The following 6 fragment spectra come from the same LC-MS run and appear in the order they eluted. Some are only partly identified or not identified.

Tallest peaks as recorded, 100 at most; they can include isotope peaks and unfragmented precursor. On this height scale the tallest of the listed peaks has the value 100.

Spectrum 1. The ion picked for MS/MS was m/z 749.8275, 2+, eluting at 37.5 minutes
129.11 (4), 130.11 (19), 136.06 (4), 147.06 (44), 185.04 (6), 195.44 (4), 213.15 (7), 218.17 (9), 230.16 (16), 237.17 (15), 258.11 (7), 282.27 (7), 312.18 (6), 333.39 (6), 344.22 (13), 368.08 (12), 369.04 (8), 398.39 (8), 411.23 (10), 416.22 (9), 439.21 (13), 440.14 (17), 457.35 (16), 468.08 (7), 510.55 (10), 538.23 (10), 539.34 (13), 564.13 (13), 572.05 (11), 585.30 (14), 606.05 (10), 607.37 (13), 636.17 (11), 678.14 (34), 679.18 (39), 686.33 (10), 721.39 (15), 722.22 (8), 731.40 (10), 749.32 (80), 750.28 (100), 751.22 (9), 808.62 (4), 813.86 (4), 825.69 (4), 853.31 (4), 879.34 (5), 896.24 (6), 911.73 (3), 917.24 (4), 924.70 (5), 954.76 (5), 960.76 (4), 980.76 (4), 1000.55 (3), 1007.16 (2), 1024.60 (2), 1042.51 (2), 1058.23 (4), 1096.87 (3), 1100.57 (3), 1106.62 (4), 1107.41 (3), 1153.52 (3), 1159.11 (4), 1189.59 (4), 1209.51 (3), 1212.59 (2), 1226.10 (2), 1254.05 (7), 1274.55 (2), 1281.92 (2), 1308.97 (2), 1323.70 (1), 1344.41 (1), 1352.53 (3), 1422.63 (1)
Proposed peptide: TQNIYEM(+15.99)QEAGAQ
Confidence: confident, 99%
Runners-up: -
Elemental formula: C61H95N17O25S; Stretches of unproven order: T1-Q2, E6-Q8, A10-G11
Interpreted peaks: y1+ +Q = 147.06, y2+ +A = 218.17, y8+ = 879.34, y9+ +Y = 1042.51, b2+ +TQ = 230.16, b3+ +N = 344.22, b4+ +I = 457.35, b8+ = 1024.60, b9+ +E = 1153.52, b12+ +AGA = 1352.53, y1-H2O+ = 129.11, y1-NH3+ = 130.11, y3-NH3+ = 258.11, b2-NH3+ = 213.15, b4-H2O+ = 439.21, b4-NH3+ = 440.14, b6-H2O+ = 731.40, imm Y = 136.06

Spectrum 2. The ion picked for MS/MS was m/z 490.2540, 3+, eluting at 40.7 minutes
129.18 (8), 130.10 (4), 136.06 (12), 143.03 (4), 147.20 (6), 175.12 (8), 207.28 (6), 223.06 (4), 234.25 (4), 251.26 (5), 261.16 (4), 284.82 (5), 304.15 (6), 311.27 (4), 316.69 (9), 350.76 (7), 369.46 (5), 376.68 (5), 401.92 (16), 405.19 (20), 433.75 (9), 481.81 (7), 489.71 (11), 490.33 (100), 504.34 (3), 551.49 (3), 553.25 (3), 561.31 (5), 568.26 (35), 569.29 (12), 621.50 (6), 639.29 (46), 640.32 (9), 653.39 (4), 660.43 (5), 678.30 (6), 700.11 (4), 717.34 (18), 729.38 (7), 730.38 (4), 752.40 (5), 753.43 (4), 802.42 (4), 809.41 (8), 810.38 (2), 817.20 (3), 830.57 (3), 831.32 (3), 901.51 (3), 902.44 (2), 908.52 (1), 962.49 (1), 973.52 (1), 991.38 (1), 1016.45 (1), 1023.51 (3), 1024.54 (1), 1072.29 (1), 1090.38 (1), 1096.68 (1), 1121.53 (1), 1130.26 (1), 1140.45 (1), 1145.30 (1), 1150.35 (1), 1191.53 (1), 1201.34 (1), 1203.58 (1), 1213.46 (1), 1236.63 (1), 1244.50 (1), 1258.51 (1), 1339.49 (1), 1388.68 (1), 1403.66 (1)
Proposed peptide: IM(+15.99)K(+57.02)DVGLAYTER
Confidence: leaning, 70%
Runners-up: another sequence or form [doubtful, 30%]
Interpreted peaks: y1+ +R = 175.12, y2+ +E = 304.15, y3+ +T = 405.19, y4+ +Y = 568.26, y4++ = 284.82, y5+ +A = 639.29, y6+ +L = 752.40, y6++ = 376.68, y7+ +G = 809.41, y8+ +V = 908.52, y9+ +D = 1023.51, y11++ +M(+15.99)K(+57.02) = 678.30, b2+ +IM(+15.99) = 261.16, b4+ +K(+57.02)D = 561.31, b5+ +V = 660.43, b6+ +G = 717.34, b7+ +L = 830.57, b8+ +A = 901.51, imm Y = 136.06, y4+ isotope = 569.29, y5+ isotope = 640.32, y7+ isotope = 810.38, b8+ isotope = 902.44, y9+ isotope = 1024.54

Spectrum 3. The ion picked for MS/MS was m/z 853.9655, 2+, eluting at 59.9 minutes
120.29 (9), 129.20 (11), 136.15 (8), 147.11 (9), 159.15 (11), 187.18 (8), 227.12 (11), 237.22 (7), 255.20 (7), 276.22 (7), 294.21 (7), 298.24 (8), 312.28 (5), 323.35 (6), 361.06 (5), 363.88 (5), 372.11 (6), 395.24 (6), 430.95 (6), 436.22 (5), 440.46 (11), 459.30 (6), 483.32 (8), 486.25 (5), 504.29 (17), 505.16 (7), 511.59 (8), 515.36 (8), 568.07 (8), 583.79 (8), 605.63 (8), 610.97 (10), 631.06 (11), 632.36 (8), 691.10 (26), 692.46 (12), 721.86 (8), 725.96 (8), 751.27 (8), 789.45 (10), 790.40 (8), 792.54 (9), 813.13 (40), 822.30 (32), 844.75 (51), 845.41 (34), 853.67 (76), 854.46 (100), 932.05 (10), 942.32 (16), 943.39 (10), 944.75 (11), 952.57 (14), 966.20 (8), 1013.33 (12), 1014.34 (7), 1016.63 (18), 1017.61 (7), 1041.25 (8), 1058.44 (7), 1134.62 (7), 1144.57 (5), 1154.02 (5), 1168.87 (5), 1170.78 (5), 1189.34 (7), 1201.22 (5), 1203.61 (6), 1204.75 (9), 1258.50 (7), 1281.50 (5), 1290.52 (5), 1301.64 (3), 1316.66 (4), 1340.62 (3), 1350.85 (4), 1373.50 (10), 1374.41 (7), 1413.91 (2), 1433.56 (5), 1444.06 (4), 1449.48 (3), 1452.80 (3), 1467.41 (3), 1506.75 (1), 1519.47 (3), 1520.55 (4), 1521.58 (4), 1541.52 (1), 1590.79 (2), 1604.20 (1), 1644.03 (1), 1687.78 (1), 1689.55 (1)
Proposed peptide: (+42.01)-VLGNAGHPSSLKPIM(+15.99)K
Confidence: fairly confident, 85%
Runners-up: another sequence or form [doubtful, 15%]
Elemental formula: C75H127N21O22S; From protein: Vitellogenin 2 (vtg2, Q1MTC4); Stretches of unproven order: V1-L2, A5-H7, P8-L11, P13-I14
Interpreted peaks: y1+ +K = 147.11, y4+ +PIM(+15.99) = 504.29, y5+ +K = 632.36, y9+ = 1016.63, y12+ +AGH = 1281.50, y14+ +GN = 1452.80, b2+ +(+42.01)-VL = 255.20, b3+ +G = 312.28, b7+ = 691.10, b12+ = 1203.61, b14+ +PI = 1413.91, y1-H2O+ = 129.20, y2-H2O+ = 276.22, y4-H2O+ = 486.25, b2-H2O+ = 237.22, b11-NH3+ = 1058.44, a2+ = 227.12, precursor-H2O++ = 844.75, y4+ isotope = 505.16, y9+ isotope = 1017.61

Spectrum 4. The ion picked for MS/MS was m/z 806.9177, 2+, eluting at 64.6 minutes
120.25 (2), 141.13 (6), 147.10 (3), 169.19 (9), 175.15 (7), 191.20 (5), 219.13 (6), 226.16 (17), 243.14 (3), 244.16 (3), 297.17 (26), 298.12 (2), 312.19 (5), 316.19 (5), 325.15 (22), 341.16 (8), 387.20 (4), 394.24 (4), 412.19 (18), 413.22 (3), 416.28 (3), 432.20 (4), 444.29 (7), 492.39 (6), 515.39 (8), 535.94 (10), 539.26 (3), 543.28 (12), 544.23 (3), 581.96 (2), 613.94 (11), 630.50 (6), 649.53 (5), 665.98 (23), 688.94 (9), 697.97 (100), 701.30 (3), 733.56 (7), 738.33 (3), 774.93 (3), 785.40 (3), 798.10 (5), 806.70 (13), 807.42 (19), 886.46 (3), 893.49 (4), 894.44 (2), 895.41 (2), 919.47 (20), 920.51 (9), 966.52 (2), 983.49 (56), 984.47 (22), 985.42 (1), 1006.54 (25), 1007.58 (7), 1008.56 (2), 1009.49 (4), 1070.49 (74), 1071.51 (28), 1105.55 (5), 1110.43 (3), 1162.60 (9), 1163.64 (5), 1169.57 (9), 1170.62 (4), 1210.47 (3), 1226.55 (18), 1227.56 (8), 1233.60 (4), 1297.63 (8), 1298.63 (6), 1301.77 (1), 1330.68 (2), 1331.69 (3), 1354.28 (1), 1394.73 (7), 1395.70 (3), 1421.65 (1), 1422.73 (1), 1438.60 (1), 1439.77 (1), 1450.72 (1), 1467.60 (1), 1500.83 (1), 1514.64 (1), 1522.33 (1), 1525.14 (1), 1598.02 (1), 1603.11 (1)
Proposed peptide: FAPAGVSPTVM(+15.99)NLHR
Confidence: confident, 99%
Runners-up: -
Elemental formula: C71H113N21O20S; Stretches of unproven order: V10-M11, N12-L13
Interpreted peaks: y1+ +R = 175.15, y2+ +H = 312.19, y4+ +NL = 539.26, y6+ +VM(+15.99) = 785.40, y7+ +T = 886.46, y8+ +P = 983.49, y8++ = 492.39, y9+ +S = 1070.49, y9++ = 535.94, y10+ +V = 1169.57, y11+ +G = 1226.55, y11++ = 613.94, y12+ +A = 1297.63, y12++ = 649.53, y13+ +P = 1394.73, y13++ = 697.97, y14++ +A = 733.56, b2+ +FA = 219.13, b3+ +P = 316.19, b4+ +A = 387.20, b6+ +GV = 543.28, b14+ = 1438.60, y8-NH3+ = 966.52, y13-H2O++ = 688.94, b14-NH3+ = 1421.65, a2+ = 191.20, a5+ = 416.28, a6+ = 515.39, b6+ isotope = 544.23, y8+ isotope = 984.47, y9+ isotope = 1071.51, y11+ isotope = 1227.56, y12+ isotope = 1298.63, y13+ isotope = 1395.70, b14+ isotope = 1439.77

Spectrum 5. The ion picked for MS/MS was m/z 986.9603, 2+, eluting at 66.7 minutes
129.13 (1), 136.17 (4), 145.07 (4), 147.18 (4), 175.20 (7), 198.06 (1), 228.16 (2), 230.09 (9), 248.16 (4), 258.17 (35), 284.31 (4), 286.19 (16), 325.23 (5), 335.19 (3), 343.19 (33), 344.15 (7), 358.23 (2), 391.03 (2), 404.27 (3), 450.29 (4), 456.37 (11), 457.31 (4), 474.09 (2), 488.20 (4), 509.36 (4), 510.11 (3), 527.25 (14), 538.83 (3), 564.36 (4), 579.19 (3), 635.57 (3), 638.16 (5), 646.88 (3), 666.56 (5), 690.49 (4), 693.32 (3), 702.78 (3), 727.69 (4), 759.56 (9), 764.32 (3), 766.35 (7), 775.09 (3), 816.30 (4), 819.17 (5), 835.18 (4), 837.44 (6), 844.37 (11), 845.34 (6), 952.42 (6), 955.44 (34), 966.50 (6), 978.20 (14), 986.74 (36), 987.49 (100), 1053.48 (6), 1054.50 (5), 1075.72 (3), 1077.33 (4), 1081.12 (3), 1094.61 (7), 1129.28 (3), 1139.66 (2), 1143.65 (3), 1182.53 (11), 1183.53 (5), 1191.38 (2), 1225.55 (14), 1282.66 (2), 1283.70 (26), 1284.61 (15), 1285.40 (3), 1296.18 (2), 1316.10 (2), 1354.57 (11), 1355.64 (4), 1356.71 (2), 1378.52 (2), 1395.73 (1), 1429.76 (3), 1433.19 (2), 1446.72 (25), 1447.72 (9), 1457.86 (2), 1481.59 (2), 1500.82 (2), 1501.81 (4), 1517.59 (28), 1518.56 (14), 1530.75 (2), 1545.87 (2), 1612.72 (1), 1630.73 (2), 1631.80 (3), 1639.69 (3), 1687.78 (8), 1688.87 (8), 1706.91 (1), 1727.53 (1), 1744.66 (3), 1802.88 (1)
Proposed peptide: (+57.02)-DIGLAYTETC(+57.02)VEC(+57.02)TKR
Confidence: tentative, 40%
Runners-up: D(+57.02)IGLAYTETC(+57.02)VEC(+57.02)TKR [doubtful, 25%]; another sequence or form [doubtful, 35%]
Same sequence; the site is what is uncertain.
Interpreted peaks, taking the likeliest candidate: y1+ +R = 175.20, y3+ +TK = 404.27, y4+ +C(+57.02) = 564.36, y5+ +E = 693.32, y7+ +C(+57.02)V = 952.42, y8+ +T = 1053.48, y9+ +E = 1182.53, y10+ +T = 1283.70, y11+ +Y = 1446.72, y12+ +A = 1517.59, y12++ = 759.56, y13+ +L = 1630.73, y13++ = 816.30, y14+ +G = 1687.78, y14++ = 844.37, b2+ +(+57.02)-DI = 286.19, b3+ +G = 343.19, b4+ +L = 456.37, b5+ +A = 527.25, b6+ +Y = 690.49, y11-NH3+ = 1429.76, y12-NH3+ = 1500.82, y13-H2O+ = 1612.72, b3-H2O+ = 325.23, b5-H2O+ = 509.36, a1+ = 145.07, a2+ = 258.17, precursor-H2O++ = 978.20, imm Y = 136.17, b4+ isotope = 457.31, y8+ isotope = 1054.50, y9+ isotope = 1183.53, y10+ isotope = 1284.61, y11+ isotope = 1447.72, y12+ isotope = 1518.56, y13+ isotope = 1631.80, y14+ isotope = 1688.87

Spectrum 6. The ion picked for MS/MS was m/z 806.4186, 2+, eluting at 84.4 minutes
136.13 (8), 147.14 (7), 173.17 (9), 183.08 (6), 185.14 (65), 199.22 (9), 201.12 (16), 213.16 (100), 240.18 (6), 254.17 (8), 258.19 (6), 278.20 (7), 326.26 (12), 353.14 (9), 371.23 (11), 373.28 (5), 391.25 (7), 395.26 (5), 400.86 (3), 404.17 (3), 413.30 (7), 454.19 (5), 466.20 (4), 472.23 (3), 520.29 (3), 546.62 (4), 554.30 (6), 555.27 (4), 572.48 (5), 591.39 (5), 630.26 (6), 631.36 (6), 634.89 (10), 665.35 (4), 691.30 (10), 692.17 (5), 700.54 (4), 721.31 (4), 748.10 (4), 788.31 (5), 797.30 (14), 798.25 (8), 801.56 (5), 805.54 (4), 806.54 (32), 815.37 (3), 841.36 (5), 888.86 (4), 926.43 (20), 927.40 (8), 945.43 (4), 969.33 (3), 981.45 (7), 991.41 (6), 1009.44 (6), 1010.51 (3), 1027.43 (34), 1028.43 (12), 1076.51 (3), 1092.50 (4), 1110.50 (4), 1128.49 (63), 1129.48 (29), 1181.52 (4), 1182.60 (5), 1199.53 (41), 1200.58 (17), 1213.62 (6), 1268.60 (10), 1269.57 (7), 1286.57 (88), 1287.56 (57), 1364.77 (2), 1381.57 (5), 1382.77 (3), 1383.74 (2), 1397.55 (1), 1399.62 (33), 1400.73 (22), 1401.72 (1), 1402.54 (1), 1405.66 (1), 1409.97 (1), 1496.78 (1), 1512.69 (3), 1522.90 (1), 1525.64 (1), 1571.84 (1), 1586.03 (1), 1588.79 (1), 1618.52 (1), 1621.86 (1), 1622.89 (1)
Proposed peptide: VLISATTENT(+27.99)YLMK
Confidence: fairly confident, 90%
Runners-up: -
Elemental formula: C71H118N16O24S; Stretches of unproven order: N9-T10
Interpreted peaks: y1+ +K = 147.14, y2+ +M = 278.20, y3+ +L = 391.25, y4+ +Y = 554.30, y7+ +ENT(+27.99) = 926.43, y8+ +T = 1027.43, y9+ +T = 1128.49, y10+ +A = 1199.53, y11+ +S = 1286.57, y12+ +I = 1399.62, y12++ = 700.54, y13+ +L = 1512.69, b2+ +VL = 213.16, b3+ +I = 326.26, b4+ +S = 413.30, b8+ = 815.37, y3-H2O+ = 373.28, y5-H2O+ = 665.35, y8-H2O+ = 1009.44, y9-H2O+ = 1110.50, y10-H2O+ = 1181.52, y10-NH3+ = 1182.60, y11-H2O+ = 1268.60, y11-H2O++ = 634.89, y12-H2O+ = 1381.57, y12-H2O++ = 691.30, b4-H2O+ = 395.26, b5-H2O+ = 466.20, a2+ = 185.14, imm Y = 136.13, y7+ isotope = 927.40, y8+ isotope = 1028.43, y9+ isotope = 1129.48, y10+ isotope = 1200.58, y11+ isotope = 1287.56, y12-H2O+ isotope = 1382.77, y12+ isotope = 1400.73

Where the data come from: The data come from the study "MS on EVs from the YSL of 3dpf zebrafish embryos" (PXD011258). Source species: Danio rerio. The sample: material: extracellular vesicles. The enzyme used for digestion was trypsin. The spectra come from LTQ Orbitrap, and fragmentation was by HCD. Fragment m/z values are accurate only to about 0.5.